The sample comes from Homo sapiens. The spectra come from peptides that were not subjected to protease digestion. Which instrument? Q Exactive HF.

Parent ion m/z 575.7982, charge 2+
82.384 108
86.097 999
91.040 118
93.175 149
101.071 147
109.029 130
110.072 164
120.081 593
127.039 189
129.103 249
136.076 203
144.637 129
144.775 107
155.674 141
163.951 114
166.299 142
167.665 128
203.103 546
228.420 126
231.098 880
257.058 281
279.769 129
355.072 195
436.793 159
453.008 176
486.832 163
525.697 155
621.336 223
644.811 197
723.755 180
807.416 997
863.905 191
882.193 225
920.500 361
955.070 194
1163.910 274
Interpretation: TEIWFLDRA
Assignment confidence: 0.90
Other possibilities: n/a
Modified residues: none
Formula: C54H79N13O15
Monoisotopic mass: 1149.5819 Da
Precursor error: -0.0 ppm
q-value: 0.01
Taxon: Homo sapiens
Peak identities: 86.097 -> L/I immonium, 120.081 -> F immonium, 203.103 -> a2, 231.098 -> b2, 621.336 -> y5, 807.416 -> y6, 920.500 -> y7